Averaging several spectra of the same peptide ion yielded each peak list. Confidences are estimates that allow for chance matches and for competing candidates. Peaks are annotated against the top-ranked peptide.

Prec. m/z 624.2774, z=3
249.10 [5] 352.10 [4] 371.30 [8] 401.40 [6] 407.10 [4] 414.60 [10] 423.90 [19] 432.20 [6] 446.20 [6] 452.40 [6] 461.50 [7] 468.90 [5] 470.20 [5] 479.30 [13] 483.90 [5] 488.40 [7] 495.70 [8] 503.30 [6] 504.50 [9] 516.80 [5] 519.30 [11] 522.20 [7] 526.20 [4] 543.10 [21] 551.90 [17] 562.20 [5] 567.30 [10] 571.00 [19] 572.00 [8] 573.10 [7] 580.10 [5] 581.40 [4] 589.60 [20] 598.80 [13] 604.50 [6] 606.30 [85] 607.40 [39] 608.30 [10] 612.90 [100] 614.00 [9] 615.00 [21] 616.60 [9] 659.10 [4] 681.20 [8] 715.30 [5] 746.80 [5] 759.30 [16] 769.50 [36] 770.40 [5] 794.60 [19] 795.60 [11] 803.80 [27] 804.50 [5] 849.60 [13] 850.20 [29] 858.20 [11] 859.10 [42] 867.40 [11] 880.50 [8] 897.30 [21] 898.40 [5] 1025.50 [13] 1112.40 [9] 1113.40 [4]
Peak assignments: 432.20: y3 +QER, 519.30: y4 +S, 606.30: y5 +S, 769.50: y6 +Y, 897.30: y7 +Q, 1025.50: y8 +Q, 1112.40: y9 +S, 803.80: y13 2+, 867.40: y14 2+ +Q, 759.30: b6, 423.90: b7 2+ +S, 551.90: b9 2+ +QQ, 504.50: y8-H2O 2+, 794.60: y13-H2O 2+, 249.10: b2-NH3, 352.10: a3, 607.40: y5 iso1, 770.40: y6 iso1, 898.40: y7 iso1, 1113.40: y9 iso1
Best candidate: HQNNQHSQQYSSQER (very strong, 99%)
PTMs: none
Molecular formula: C74H111N29O29
Organism: Schizosaccharomyces pombe
Order taken from the database: N3-H6, Q13-R15

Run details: Organism(s): Schizosaccharomyces pombe. The spectra were recorded with CID fragmentation. Fragments were measured at unit resolution, so match them within 0.5 m/z.